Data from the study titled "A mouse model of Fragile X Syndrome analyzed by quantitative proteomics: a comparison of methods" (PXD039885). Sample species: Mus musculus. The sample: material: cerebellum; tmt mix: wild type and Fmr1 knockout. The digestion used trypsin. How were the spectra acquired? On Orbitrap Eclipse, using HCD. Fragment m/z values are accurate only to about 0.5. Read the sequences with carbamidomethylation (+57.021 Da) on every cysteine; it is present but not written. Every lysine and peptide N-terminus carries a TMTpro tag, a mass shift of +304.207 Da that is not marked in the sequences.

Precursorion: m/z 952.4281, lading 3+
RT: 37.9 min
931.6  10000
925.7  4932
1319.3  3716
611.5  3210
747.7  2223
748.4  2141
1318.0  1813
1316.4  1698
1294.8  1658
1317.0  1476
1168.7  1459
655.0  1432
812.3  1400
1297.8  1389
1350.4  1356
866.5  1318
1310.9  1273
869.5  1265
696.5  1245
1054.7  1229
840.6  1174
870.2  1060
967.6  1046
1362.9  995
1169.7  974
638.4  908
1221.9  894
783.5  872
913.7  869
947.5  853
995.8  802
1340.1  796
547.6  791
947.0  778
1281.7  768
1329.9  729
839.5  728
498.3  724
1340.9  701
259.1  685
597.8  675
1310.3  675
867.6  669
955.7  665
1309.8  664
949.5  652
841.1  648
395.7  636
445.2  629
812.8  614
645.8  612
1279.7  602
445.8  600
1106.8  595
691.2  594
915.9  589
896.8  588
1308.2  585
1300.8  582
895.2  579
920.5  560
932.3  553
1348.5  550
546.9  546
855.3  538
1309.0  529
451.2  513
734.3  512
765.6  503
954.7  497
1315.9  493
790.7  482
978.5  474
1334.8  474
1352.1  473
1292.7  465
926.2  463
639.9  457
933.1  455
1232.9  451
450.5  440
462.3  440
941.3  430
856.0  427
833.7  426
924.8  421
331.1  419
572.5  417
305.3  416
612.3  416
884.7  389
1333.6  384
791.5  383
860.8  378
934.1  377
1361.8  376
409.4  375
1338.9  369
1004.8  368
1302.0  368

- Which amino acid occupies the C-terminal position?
  R, that is, arginine.

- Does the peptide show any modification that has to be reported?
  Yes, it has oxidation on M16.

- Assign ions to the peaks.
  462.3 (y3 +WTR) | 696.5 (y5 +SF) | 783.5 (y6 +S) | 978.5 (b6) | 611.5 (b8^2 +NE) | 655.0 (b9^2 +S) | 747.7 (b11^2 +AD) | 812.3 (b12^2 +E) | 869.5 (b13^2 +N)

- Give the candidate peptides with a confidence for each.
  1) AREETSNESADENSTM[Oxidation]SSFWTR [0.99]